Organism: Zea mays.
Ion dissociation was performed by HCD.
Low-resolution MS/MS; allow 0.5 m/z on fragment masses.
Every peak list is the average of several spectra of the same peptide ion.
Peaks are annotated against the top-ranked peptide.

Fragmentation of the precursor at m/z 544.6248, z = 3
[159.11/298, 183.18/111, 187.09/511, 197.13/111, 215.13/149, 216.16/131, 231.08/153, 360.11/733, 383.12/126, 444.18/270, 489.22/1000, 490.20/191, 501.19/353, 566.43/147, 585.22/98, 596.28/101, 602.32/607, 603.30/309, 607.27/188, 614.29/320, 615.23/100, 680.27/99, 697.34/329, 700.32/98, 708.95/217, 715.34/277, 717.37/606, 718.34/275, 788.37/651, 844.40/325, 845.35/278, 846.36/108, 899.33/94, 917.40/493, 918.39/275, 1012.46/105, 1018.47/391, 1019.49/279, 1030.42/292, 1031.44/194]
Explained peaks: 360.11 (y3 +GKR) | 489.22 (y4 +E) | 602.32 (y5 +L) | 717.37 (y6 +D) | 788.37 (y7 +A) | 917.40 (y8 +E) | 1018.47 (y9 +T) | 566.43 (y10 2+ +L) | 708.95 (y13 2+ +VGE) | 187.09 (b4 2+) | 501.19 (b5 +E) | 614.29 (b6 +L) | 715.34 (b7 +T) | 844.40 (b8 +E) | 1030.42 (b10 +AD) | 585.22 (y5-NH3) | 596.28 (b6-H2O) | 697.34 (b7-H2O) | 1012.46 (b10-H2O) | 490.20 (y4 13C) | 603.30 (y5 13C) | 615.23 (b6 13C) | 718.34 (y6 13C) | 918.39 (y8 13C) | 1019.49 (y9 13C) | 1031.44 (b10 13C)
First choice: KSVGELTEADLEGKR, 99%
Backbone bonds with an ion: 10 of 14